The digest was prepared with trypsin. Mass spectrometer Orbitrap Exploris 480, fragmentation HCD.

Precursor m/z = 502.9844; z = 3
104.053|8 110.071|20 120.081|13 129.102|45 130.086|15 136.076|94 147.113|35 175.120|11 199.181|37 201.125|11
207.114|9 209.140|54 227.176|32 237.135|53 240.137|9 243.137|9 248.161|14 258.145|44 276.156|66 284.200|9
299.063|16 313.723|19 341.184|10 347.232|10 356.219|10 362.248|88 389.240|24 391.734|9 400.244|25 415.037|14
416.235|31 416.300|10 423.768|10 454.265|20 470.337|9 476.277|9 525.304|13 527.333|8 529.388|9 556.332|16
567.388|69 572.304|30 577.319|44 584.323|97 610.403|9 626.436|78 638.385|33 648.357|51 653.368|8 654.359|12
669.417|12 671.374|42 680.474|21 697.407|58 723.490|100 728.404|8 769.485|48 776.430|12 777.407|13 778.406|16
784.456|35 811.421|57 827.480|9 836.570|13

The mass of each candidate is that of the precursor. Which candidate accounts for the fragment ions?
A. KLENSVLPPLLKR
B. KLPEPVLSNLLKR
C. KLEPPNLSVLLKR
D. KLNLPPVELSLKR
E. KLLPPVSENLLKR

The answer is A, KLENSVLPPLLKR. Matches (b and y ions) = 12 for A, 4 for B, 3 for C, 2 for D and 3 for E.

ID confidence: 99%
Ions assigned:
y1	175.12
b4^2	243.14
y5^2	313.72
y6^2	362.25
y3	416.30
y4	529.39
b5	572.30
y5	626.44
b6-H2O	653.37
b6	671.37
y6	723.49
b7	784.46
y7	836.57
Another precursor seems to contribute: KGMVPAIYATEVTK (3+), giving y1 147.11, y2 248.16, y3 347.23, b4 416.24, y5 577.32, b6 584.32, y6 648.36, b7 697.41, y7 811.42